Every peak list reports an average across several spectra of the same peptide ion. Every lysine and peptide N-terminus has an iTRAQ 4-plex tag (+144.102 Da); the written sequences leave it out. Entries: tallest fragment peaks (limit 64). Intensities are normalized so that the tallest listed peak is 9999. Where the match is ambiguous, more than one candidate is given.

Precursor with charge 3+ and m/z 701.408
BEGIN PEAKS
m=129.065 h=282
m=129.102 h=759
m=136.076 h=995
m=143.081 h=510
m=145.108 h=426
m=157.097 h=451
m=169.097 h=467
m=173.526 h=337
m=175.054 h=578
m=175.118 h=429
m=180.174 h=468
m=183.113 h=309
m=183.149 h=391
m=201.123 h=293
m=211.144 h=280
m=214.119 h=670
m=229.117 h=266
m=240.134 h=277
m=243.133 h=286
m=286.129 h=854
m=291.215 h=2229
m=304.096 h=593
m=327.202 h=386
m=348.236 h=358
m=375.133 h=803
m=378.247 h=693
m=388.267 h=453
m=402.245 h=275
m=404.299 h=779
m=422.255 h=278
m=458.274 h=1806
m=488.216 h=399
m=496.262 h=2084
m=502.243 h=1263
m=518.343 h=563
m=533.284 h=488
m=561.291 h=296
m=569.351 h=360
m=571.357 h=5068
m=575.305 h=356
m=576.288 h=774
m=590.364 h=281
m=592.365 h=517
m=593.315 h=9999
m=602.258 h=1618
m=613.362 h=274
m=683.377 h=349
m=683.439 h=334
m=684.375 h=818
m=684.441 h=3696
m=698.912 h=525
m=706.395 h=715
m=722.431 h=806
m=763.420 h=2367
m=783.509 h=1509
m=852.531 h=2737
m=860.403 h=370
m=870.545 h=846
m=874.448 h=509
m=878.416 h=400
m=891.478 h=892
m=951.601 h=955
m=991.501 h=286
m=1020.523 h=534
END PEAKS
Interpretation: LAELLVSVLEQGLPPSHR (99%)
Modifications: only the fixed ones; Chemical formula: C92[13C]3H160N25[15N]O27; Explained intensity: 60%; Order taken from the database: L1-E3, V8-L9, P15-H17
Interpreted peaks:
BEGIN PEAKS
m=129.065 h=282 <unassigned>
m=129.102 h=759 <unassigned>
m=136.076 h=995 <unassigned>
m=143.081 h=510 <unassigned>
m=145.108 h=426 <intact tag>
m=157.097 h=451 <unassigned>
m=169.097 h=467 <unassigned>
m=173.526 h=337 <unassigned>
m=175.054 h=578 <unassigned>
m=175.118 h=429 <y1+>
m=180.174 h=468 <unassigned>
m=183.113 h=309 <unassigned>
m=183.149 h=391 <int(LP-CO)>
m=201.123 h=293 <unassigned>
m=211.144 h=280 <int(LP)>
m=214.119 h=670 <unassigned>
m=229.117 h=266 <unassigned>
m=240.134 h=277 <unassigned>
m=243.133 h=286 <int(EL)>
m=286.129 h=854 <unassigned>
m=291.215 h=2229 <unassigned>
m=304.096 h=593 <unassigned>
m=327.202 h=386 <unassigned>
m=348.236 h=358 <unassigned>
m=375.133 h=803 <unassigned>
m=378.247 h=693 <unassigned>
m=388.267 h=453 <unassigned>
m=402.245 h=275 <unassigned>
m=404.299 h=779 <unassigned>
m=422.255 h=278 <unassigned>
m=458.274 h=1806 <b3+>
m=488.216 h=399 <unassigned>
m=496.262 h=2084 <y4+>
m=502.243 h=1263 <unassigned>
m=518.343 h=563 <unassigned>
m=533.284 h=488 <unassigned>
m=561.291 h=296 <unassigned>
m=569.351 h=360 <unassigned>
m=571.357 h=5068 <b4+>
m=575.305 h=356 <y5-H2O+>
m=576.288 h=774 <y5-NH3+>
m=590.364 h=281 <unassigned>
m=592.365 h=517 <unassigned>
m=593.315 h=9999 <y5+>
m=602.258 h=1618 <unassigned>
m=613.362 h=274 <unassigned>
m=683.377 h=349 <unassigned>
m=683.439 h=334 <unassigned>
m=684.375 h=818 <unassigned>
m=684.441 h=3696 <b5+>
m=698.912 h=525 <unassigned>
m=706.395 h=715 <y6+>
m=722.431 h=806 <unassigned>
m=763.420 h=2367 <y7+>
m=783.509 h=1509 <b6+>
m=852.531 h=2737 <b7-H2O+>
m=860.403 h=370 <unassigned>
m=870.545 h=846 <b7+>
m=874.448 h=509 <y8-NH3+>
m=878.416 h=400 <unassigned>
m=891.478 h=892 <y8+>
m=951.601 h=955 <b8-H2O+>
m=991.501 h=286 <unassigned>
m=1020.523 h=534 <y9+>
END PEAKS

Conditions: Species sampled: Plasmodium falciparum. Ions fragmented via HCD.